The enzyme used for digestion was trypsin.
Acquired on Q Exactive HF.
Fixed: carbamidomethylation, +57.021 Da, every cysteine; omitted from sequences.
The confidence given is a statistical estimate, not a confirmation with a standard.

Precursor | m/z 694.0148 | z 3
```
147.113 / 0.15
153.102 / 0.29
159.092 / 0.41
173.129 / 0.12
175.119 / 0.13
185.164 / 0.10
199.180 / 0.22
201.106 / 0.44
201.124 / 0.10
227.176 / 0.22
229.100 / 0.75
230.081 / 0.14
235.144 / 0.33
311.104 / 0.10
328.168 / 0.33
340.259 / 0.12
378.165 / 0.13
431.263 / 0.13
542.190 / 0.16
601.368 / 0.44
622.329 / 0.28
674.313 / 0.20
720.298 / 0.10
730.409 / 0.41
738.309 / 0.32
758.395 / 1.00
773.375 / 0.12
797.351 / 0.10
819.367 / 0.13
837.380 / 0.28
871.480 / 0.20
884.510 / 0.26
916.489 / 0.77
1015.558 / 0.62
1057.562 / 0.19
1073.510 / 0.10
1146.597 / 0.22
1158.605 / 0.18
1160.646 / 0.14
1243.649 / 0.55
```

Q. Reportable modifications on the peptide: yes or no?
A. Yes, oxidation on M2.

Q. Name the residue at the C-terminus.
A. Lysine, i.e. K.

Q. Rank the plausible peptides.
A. YM[+15.9949]SSGPVVPMVWEGLNAVK
Chance of being right: 0.99

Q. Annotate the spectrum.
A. y1 147.113, imm(W) 159.092, internal PM-28 201.106, internal PM 229.100, b2 311.104, internal VPM 328.168, y4 431.263, b5 542.190, y6 601.368, y11^2 622.329, b7-64 674.313, b7-18 720.298, y7 730.409, b7 738.309, b8-18 819.367, b8 837.380, y8 916.489, y9 1015.558, y10 1146.597, y11 1243.649

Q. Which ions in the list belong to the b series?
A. b2, b5, b7 and b8.

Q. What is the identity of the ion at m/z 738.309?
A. The annotation at m/z 738.309 is b7, which stands for the first 7 residues (YMSSGPV), charge 1+.

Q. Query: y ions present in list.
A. y1, y4, y6, y7, y8, y9, y10 and y11.